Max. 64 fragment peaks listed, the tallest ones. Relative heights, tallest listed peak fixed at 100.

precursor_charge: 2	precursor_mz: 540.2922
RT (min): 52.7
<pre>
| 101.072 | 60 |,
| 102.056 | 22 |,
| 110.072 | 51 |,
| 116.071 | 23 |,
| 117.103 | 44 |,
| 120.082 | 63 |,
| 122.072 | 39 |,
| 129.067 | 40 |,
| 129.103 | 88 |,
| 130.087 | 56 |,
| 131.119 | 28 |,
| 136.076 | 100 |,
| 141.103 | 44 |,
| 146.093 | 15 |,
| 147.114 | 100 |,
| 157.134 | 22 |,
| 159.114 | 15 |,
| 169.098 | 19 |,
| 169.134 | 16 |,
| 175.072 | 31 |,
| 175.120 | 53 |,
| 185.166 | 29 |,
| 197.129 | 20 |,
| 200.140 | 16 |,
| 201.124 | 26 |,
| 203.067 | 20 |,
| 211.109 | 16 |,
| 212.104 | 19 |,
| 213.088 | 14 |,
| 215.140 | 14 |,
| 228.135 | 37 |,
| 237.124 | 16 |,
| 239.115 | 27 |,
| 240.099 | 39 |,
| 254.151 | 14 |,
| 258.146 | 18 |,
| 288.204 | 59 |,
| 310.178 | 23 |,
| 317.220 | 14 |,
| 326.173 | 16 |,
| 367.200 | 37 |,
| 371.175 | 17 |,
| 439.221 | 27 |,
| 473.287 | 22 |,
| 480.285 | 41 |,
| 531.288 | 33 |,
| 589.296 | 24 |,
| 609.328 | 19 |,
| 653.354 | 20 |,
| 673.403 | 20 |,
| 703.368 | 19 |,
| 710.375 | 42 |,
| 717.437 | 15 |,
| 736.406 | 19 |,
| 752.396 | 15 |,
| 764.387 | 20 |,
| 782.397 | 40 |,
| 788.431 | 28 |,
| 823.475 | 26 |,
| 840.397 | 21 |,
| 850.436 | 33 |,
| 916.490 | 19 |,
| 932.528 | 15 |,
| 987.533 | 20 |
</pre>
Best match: QQLTELGYK
Confidence: 99%
Alternatives: none in contention
Elemental formula: C48H78N12O16
Calculated monoisotopic mass: 1078.5659 Da
Mass error: +3.7 ppm
Bonds covered: 6 of 8
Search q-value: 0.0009
Protein match: SEC14 cytosolic factor (SEC14, P46250)
Residues the ladder does not order: Q1-L3
Fragment assignments:
<pre>
| 101.072 | 60 | <a1>,
| 102.056 | 22 | <immonium E>,
| 110.072 | 51 | <?>,
| 116.071 | 23 | <?>,
| 117.103 | 44 | <?>,
| 120.082 | 63 | <?>,
| 122.072 | 39 | <?>,
| 129.067 | 40 | <?>,
| 129.103 | 88 | <y1-18>,
| 130.087 | 56 | <y1-17>,
| 131.119 | 28 | <?>,
| 136.076 | 100 | <immonium Y>,
| 141.103 | 44 | <?>,
| 146.093 | 15 | <?>,
| 147.114 | 100 | <y1>,
| 157.134 | 22 | <?>,
| 159.114 | 15 | <?>,
| 169.098 | 19 | <?>,
| 169.134 | 16 | <?>,
| 175.072 | 31 | <?>,
| 175.120 | 53 | <?>,
| 185.166 | 29 | <?>,
| 197.129 | 20 | <?>,
| 200.140 | 16 | <?>,
| 201.124 | 26 | <?>,
| 203.067 | 20 | <?>,
| 211.109 | 16 | <?>,
| 212.104 | 19 | <?>,
| 213.088 | 14 | <?>,
| 215.140 | 14 | <?>,
| 228.135 | 37 | <?>,
| 237.124 | 16 | <?>,
| 239.115 | 27 | <b2-18>,
| 240.099 | 39 | <b2-17>,
| 254.151 | 14 | <?>,
| 258.146 | 18 | <?>,
| 288.204 | 59 | <?>,
| 310.178 | 23 | <y2>,
| 317.220 | 14 | <?>,
| 326.173 | 16 | <?>,
| 367.200 | 37 | <y3>,
| 371.175 | 17 | <?>,
| 439.221 | 27 | <?>,
| 473.287 | 22 | <?>,
| 480.285 | 41 | <y4>,
| 531.288 | 33 | <prec-18^2+>,
| 589.296 | 24 | <?>,
| 609.328 | 19 | <y5>,
| 653.354 | 20 | <?>,
| 673.403 | 20 | <?>,
| 703.368 | 19 | <?>,
| 710.375 | 42 | <y6>,
| 717.437 | 15 | <?>,
| 736.406 | 19 | <?>,
| 752.396 | 15 | <b7-18>,
| 764.387 | 20 | <?>,
| 782.397 | 40 | <?>,
| 788.431 | 28 | <?>,
| 823.475 | 26 | <?>,
| 840.397 | 21 | <?>,
| 850.436 | 33 | <?>,
| 916.490 | 19 | <?>,
| 932.528 | 15 | <?>,
| 987.533 | 20 | <?>
</pre>

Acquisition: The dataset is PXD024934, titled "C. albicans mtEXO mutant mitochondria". Source organism: Candida albicans. Isolated mitochondria; filter-aided sample preparation with trypsin digestion on 30 kDa spin filters; LC-MS/MS on an LTQ Orbitrap Elite. Sample conditions: material: isolated mitochondria; extract: FASP trypsin digest. The enzyme used for digestion was trypsin. Instrument: LTQ Orbitrap Elite; fragmentation: HCD.